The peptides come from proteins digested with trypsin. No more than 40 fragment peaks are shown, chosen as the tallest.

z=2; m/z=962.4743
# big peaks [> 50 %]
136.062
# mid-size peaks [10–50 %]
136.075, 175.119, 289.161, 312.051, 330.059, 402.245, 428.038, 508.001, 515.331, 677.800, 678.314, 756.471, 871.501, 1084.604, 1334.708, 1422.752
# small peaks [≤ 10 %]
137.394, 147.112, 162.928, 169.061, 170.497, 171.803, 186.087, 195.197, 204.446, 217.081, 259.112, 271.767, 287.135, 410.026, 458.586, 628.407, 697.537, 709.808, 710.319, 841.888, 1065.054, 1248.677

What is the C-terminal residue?
Arginine, R.

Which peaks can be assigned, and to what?
175.119 is y1 +R; 289.161 is y2 +N; 402.245 is y3 +I; 515.331 is y4 +I; 756.471 is y6 +QI; 871.501 is y7 +D; 1084.604 is y9 +NV; 1334.708 is y11 +SY; 186.087 is b2 +AN; 287.135 is b3 +T; 169.061 is b2-17; 136.075 is Imm-Y

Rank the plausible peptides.
- ANTDTSSYNVDQIIINR	99%

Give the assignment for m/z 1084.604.
What appears at m/z 1084.604 is y9, namely the last 9 residues (NVDQIIINR), charge 1+.

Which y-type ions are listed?
y1, y2, y3, y4, y6, y7, y9 and y11.

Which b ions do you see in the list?
b2 and b3.